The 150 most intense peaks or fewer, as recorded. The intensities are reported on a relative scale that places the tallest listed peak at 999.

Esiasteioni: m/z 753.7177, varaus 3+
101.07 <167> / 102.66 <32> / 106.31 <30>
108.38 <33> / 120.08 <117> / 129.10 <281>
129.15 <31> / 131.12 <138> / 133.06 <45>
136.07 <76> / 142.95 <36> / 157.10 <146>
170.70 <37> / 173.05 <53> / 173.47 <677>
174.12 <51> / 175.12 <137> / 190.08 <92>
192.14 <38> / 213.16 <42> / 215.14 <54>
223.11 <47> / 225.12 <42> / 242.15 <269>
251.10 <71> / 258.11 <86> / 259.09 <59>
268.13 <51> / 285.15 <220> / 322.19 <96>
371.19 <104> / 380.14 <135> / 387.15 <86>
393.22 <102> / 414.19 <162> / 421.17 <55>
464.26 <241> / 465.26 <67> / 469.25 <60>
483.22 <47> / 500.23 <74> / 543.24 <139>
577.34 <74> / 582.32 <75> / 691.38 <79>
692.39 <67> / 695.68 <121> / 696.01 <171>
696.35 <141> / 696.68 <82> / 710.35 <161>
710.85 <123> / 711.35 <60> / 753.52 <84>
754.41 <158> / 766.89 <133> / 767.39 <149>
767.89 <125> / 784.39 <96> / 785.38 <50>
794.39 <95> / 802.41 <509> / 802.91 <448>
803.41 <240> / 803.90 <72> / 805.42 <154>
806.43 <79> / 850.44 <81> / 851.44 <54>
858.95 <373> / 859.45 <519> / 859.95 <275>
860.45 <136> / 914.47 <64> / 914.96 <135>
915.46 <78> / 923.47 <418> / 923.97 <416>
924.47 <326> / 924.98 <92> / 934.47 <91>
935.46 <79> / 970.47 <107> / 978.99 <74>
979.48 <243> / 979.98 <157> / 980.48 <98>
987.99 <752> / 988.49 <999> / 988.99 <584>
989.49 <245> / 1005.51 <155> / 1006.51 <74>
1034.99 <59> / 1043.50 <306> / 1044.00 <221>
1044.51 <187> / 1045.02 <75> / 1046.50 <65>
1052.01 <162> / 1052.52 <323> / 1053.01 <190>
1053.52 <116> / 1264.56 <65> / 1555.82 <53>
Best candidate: (carb)-LQEEIALREEAENNLAAFR
How sure: 85%
Competing matches: nothing close
Chemical formula: C96H155N29O34
Calculated mass: 2258.1291 Da
Explained intensity: 69%
Bonds covered: 16 of 18
Neutral mass: 2258.131 Da
Peaks accounted for:
101.07	imm Q
120.08	imm F
129.10	a1
157.10	b1
175.12	y1
258.11	int QE
259.09	int EE
268.13	b2-NH3
285.15	b2
322.19	y2
387.15	int QEE
393.22	y3
414.19	b3
464.26	y4
465.26	y4 M+1
500.23	int QEEI
543.24	b4
577.34	y5
691.38	y6
692.39	y6 M+1
710.35	y12++
710.85	y12++ M+1
711.35	y12++ M+2
766.89	y13++
767.39	y13++ M+1
767.89	y13++ M+2
802.41	y14++
802.91	y14++ M+1
803.41	y14++ M+2
803.90	y14++ M+3
805.42	y7
806.43	y7 M+1
850.44	y15-NH3++
858.95	y15++
859.45	y15++ M+1
859.95	y15++ M+2
860.45	y15++ M+3
914.47	y16-H2O++
914.96	y16-NH3++
915.46	y16-NH3++ M+1
923.47	y16++
923.97	y16++ M+1
924.47	y16++ M+2
934.47	y8
935.46	y8 M+1
978.99	y17-H2O++
979.48	y17-NH3++
979.98	y17-NH3++ M+1
980.48	y17-NH3++ M+2
987.99	y17++
988.49	y9-NH3
989.49	y9-NH3 M+1
1005.51	y9
1006.51	y9 M+1
1043.50	y18-NH3++
1044.00	y18-NH3++ M+1
1044.51	y18-NH3++ M+2
1052.01	y18++

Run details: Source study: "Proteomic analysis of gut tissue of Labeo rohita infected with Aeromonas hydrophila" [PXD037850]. Taxonomy: Labeo rohita. Recorded for this sample: material: intestine tissue; treatment: vehicle (PBS injection); time: 48 hours post infection. enzyme=trypsin. Tandem mass spectra were obtained on Orbitrap Fusion by means of HCD fragmentation.